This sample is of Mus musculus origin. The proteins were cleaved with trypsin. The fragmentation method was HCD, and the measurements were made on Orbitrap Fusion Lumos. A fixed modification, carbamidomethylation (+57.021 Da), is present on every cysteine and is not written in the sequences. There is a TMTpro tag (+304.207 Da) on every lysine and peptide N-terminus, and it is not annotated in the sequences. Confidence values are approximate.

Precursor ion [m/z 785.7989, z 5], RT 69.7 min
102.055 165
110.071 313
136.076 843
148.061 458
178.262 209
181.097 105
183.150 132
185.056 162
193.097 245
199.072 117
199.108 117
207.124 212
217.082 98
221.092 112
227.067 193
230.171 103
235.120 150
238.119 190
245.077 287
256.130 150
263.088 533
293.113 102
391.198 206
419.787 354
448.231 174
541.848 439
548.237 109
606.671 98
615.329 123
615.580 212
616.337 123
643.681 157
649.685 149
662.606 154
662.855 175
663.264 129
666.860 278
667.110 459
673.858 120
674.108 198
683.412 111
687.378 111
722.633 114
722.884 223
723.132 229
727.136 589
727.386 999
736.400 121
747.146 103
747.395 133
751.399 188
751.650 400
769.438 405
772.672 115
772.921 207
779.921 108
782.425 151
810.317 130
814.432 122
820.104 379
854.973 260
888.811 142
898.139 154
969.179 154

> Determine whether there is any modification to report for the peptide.
Nope.

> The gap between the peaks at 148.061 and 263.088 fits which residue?
Peak-to-peak difference 115.027; matches aspartate (D), residue mass 115.027.

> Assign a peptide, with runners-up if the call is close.
TKPFPWGDGNHTLFHNPHVNPLPTGYEDE (99%)

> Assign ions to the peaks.
136.076 -> immonium Y, 263.088 -> y2+, 148.061 -> y1+, 541.848 -> b4++, 769.438 -> b8++, 820.104 -> b16+++, 419.787 -> b2++, 110.071 -> immonium H, 245.077 -> y2-H2O+, 854.973 -> b10++, 238.119 -> PTG-H2O internal, 448.231 -> NPHV internal, 102.055 -> immonium E, 969.179 -> b20+++, 898.139 -> b18+++, 256.130 -> PTG internal, 649.685 -> b12+++, 810.317 -> y7+, 663.264 -> PTGYED internal, 736.400 -> b14+++, 687.378 -> b13+++, 683.412 -> b6++, 548.237 -> PTGYE internal